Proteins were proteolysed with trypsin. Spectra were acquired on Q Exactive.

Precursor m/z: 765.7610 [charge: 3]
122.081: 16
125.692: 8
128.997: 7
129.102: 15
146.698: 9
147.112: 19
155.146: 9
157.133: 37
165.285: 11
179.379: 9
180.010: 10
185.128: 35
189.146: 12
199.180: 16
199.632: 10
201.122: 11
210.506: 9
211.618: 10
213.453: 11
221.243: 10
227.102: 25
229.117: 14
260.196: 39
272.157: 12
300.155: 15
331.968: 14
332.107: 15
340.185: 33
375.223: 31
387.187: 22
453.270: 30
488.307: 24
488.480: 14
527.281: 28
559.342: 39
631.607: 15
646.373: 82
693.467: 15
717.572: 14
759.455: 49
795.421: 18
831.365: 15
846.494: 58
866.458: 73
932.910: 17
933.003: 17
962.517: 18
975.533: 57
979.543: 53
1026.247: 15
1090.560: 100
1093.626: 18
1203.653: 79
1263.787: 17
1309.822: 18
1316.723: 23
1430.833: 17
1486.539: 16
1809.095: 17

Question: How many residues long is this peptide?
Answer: 21 residues.

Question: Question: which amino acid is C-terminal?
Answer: Lysine, symbol K.

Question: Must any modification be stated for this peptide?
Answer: No modification to report.

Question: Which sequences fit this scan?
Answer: AIVNEPEILLLDESLSALDLK
P(correct): 99%

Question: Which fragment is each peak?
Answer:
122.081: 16 ?
125.692: 8 ?
128.997: 7 ?
129.102: 15 y1-H2O
146.698: 9 ?
147.112: 19 y1
155.146: 9 ?
157.133: 37 a2
165.285: 11 ?
179.379: 9 ?
180.010: 10 ?
185.128: 35 b2
189.146: 12 ?
199.180: 16 ?
199.632: 10 ?
201.122: 11 internal-SL
210.506: 9 ?
211.618: 10 ?
213.453: 11 ?
221.243: 10 ?
227.102: 25 internal-EP
229.117: 14 internal-LD
260.196: 39 y2
272.157: 12 ?
300.155: 15 internal-ALD
331.968: 14 ?
332.107: 15 internal-DES
340.185: 33 internal-PEI
375.223: 31 y3
387.187: 22 internal-SALD
453.270: 30 internal-PEIL
488.307: 24 y4
488.480: 14 ?
527.281: 28 b5
559.342: 39 y5
631.607: 15 ?
646.373: 82 y6
693.467: 15 ?
717.572: 14 ?
759.455: 49 y7
795.421: 18 ?
831.365: 15 ?
846.494: 58 y8
866.458: 73 b8
932.910: 17 ?
933.003: 17 ?
962.517: 18 b9-NH3
975.533: 57 y9
979.543: 53 b9
1026.247: 15 ?
1090.560: 100 y10
1093.626: 18 ?
1203.653: 79 y11
1263.787: 17 ?
1309.822: 18 ?
1316.723: 23 y12
1430.833: 17 ?
1486.539: 16 ?
1809.095: 17 ?

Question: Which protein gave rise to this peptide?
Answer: Spermidine/putrescine import ATP-binding protein PotA (potA, Q99V03), residues 148 to 168.

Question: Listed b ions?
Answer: b2, b5, b8 and b9.

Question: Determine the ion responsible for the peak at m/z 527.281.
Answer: For m/z 527.281, the assignment is b5: the first 5 residues (AIVNE), charge 1+.

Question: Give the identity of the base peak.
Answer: Peak m/z 1090.560 -> y10: the last 10 residues (DESLSALDLK), charge 1+.